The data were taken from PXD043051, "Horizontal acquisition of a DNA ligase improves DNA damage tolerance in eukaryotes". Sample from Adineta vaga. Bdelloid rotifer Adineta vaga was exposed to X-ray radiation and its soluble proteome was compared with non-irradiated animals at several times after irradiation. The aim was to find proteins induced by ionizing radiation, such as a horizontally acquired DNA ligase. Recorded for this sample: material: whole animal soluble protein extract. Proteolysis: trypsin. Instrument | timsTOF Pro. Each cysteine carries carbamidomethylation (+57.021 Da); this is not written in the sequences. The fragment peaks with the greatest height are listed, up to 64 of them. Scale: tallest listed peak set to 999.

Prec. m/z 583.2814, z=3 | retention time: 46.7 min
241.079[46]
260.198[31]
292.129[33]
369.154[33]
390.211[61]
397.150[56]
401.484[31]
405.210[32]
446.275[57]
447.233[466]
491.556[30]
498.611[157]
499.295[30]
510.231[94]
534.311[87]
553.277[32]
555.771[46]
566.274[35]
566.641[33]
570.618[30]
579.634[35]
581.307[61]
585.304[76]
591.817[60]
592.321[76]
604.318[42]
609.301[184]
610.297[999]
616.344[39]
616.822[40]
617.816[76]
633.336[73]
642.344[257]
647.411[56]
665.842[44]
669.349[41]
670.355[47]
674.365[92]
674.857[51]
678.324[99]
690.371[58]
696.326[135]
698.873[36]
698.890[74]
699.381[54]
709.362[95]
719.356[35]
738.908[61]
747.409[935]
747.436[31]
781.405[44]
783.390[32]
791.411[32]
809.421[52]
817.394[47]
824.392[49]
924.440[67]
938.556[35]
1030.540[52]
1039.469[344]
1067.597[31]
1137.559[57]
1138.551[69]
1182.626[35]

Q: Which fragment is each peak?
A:
a4: 369.154
y4: 390.211
b4: 397.150
b8 2+: 405.210
y5: 447.233
b5: 510.231
a6: 581.307
b6: 609.301
y6: 610.297
b7-H2O: 678.324
b7: 696.326
y7: 709.362
b8-H2O: 791.411
b8: 809.421
y8: 824.392
b9: 924.440
b10: 1039.469
b11: 1138.551

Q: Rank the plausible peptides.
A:
  SGDHIVSIDDVYGGTGR | 99%